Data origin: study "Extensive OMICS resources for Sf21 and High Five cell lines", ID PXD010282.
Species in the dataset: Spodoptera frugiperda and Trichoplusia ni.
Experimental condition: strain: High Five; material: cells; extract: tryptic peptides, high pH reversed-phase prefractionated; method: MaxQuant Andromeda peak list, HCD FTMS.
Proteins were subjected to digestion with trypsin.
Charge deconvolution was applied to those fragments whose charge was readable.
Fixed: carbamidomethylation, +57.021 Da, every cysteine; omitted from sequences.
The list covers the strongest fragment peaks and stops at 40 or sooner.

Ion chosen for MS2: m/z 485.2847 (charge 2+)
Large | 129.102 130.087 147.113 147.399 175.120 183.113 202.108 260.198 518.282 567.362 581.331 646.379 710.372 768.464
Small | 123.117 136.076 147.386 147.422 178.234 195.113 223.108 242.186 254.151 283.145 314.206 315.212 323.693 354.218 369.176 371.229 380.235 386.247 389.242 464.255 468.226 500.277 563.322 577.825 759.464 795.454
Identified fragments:
y1-H2O+ 129.102
y1-NH3+ 130.087
y1+ 147.113
a2+ 183.113
y2-H2O+ 242.186
y2+ 260.198
y5++ 323.693
y3-H2O+ 371.229
y6++ 380.235
y3+ 389.242
y4-H2O+ 500.277
y4+ 518.282
b5-H2O+ 563.322
b5+ 581.331
y5+ 646.379
b6+ 710.372
y6+ 759.464
Ranked matches:
1. (pyro)-QVIKEELK - 0.99
Theoretical neutral mass: 968.5542 Da; Mass error: +0.6 ppm; Intensity explained: 63%; Protein's organism: Trichoplusia ni; Precursor neutral mass: 968.555 Da